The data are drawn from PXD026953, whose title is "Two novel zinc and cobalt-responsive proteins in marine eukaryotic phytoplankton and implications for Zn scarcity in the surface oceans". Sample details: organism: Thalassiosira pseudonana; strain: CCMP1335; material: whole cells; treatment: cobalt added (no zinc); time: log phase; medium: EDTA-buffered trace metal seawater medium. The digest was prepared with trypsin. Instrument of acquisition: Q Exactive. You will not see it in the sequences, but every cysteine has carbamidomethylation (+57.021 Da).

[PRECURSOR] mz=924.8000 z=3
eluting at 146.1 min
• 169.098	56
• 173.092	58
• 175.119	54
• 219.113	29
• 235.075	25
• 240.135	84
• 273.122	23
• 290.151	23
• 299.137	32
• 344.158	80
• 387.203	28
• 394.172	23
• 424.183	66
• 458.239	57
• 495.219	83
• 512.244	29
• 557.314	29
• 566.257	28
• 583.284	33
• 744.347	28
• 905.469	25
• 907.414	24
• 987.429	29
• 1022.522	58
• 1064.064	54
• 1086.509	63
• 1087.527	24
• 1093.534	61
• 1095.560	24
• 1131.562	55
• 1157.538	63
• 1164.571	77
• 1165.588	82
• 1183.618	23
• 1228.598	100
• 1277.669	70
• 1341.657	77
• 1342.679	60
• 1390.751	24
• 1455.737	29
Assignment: ATGNPAAFAVIM(ox)SAIIAAVNEHGDLM(ox)R
Conf.: 90%
Lower-ranked matches: none close
Theoretical neutral mass: 2771.3735 Da | Cleavages seen: 10 of 26 | From protein: GS catalytic domain-containing protein (GLNN, B8CGK1) | Residues: 282-308 | Neutral mass: 2771.378 Da
Peak annotations: 240.14 internal-PAA, 495.22 b6-NH3, 344.16 b4, 1341.66 y12, 1164.57 y11-CH4SO, 1277.67 y12-CH4SO, 424.18 b5-NH3, 1086.51 y9, 1157.54 y10, 1093.53 y10-CH4SO, 1342.68 y26-NH3 2+, 173.09 b2, 458.24 internal-PAAFA, 169.10 internal-PA, 175.12 y1, 583.28 b7, 219.11 internal-AF, 987.43 y8, 512.24 b6, 744.35 y6, 566.26 b7-NH3, 387.20 internal-PAAF, 235.08 internal-M(ox)S, 1390.75 y13-CH4SO, 1095.56 y20 2+, 1183.62 b13-CH4SO, 273.12 internal-TGN, 290.15 internal-AAF